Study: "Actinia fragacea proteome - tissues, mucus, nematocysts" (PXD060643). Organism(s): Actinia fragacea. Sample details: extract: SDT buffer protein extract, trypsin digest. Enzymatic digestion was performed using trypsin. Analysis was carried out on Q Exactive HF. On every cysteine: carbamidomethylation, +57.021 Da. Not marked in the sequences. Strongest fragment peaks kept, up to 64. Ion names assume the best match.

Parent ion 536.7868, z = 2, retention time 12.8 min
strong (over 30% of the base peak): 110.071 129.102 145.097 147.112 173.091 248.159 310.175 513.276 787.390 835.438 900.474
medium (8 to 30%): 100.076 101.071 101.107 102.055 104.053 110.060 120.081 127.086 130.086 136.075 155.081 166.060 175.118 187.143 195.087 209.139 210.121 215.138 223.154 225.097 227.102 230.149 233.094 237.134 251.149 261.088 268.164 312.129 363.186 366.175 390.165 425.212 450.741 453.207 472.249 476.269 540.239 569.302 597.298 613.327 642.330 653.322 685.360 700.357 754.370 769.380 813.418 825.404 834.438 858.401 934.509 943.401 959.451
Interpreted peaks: 147.112 = y1 | 248.159 = y2 | 363.186 = y3 | 476.269 = y4 | 613.327 = y5 | 700.357 = y6 | 787.390 = y7 | 900.474 = y8 | 450.741 = y8++ | 173.091 = b2 | 597.298 = b6 | 825.404 = b8 | 129.102 = y1-H2O | 130.086 = y1-NH3 | 230.149 = y2-H2O | 769.380 = y7-H2O | 155.081 = b2-H2O | 268.164 = b3-H2O | 145.097 = a2 | 569.302 = a6 | 187.143 = TL-CO internal | 215.138 = TL internal | 223.154 = HI-CO internal | 225.097 = SH internal | 251.149 = HI internal | 312.129 = SSH internal | 366.175 = HID internal | 425.212 = LSSH internal | 453.207 = SHID internal | 101.107 = immonium K | 110.071 = immonium H
Peptide matches: {"ATLSSHIDTK": "almost certain"}
Modifications: none
Elemental formula: C45H77N13O17
Calculated monoisotopic mass: 1071.5560 Da
Mass error: +2.8 ppm
Backbone bonds with an ion: 8 of 9
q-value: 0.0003
From protein: Voltage-dependent anion-selective channel protein 2-like (LOC116298539, A0A6P8ICS7)
Neutral mass: 1071.559 Da
Order taken from the database: A1-T2